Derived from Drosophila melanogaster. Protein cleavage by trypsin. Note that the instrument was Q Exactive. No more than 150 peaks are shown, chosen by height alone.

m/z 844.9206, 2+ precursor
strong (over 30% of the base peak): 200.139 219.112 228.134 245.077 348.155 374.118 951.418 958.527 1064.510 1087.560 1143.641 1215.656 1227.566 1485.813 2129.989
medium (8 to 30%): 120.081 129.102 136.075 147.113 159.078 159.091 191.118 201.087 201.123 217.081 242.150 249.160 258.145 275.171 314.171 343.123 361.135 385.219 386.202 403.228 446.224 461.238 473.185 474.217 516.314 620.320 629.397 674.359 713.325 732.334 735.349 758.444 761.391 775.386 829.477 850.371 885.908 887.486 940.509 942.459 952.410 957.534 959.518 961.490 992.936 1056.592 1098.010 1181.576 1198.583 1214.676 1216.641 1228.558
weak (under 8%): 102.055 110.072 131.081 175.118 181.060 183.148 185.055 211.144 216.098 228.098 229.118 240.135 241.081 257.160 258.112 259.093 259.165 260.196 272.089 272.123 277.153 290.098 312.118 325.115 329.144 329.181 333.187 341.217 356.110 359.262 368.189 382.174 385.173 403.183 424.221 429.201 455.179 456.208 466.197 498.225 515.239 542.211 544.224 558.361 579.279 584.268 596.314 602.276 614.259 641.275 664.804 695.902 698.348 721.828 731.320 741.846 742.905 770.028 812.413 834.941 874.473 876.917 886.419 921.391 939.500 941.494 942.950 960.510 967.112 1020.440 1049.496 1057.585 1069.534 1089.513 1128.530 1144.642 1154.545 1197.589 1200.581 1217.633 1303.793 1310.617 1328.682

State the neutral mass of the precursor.
The expression (m/z − 1.00728) × 2 evaluates to 1687.827 Da.

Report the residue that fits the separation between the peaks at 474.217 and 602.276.
It works out to 128.059, which fits glutamine (Q) (residue mass 128.059).

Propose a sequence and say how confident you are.
* ASSDLQEAEELLQQK: 99%

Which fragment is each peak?
immonium E 102.055, y1-H2O 129.102, a2 131.081, y1 147.113, b2 159.078, b3-H2O 228.098, y2-H2O 257.160, y2-NH3 258.145, internal SSD-H2O 272.089, y2 275.171, internal SSD 290.098, internal QEA 329.144, b4-H2O 343.123, b4 361.135, y3-H2O 385.219, y3-NH3 386.202, internal SSDL 403.183, y3 403.228, a5 446.224, b5-H2O 456.208, b5 474.217, y4 516.314, b6-H2O 584.268, b6 602.276, y5 629.397, b7 731.320, y6 758.444, y7 887.486, y8-H2O 940.509, y8-NH3 941.494, y8 958.527, y9 1087.560, y10-NH3 1198.583
Likely interfering peptide: DEEVASVQAEAAQVLK/2 at m/z 843.93, with b2 245.077, y2 260.196, b3 374.118, b4 473.185, b5 544.224, y5 558.361, y8 829.477, y9 957.534, y11 1143.641, y12 1214.676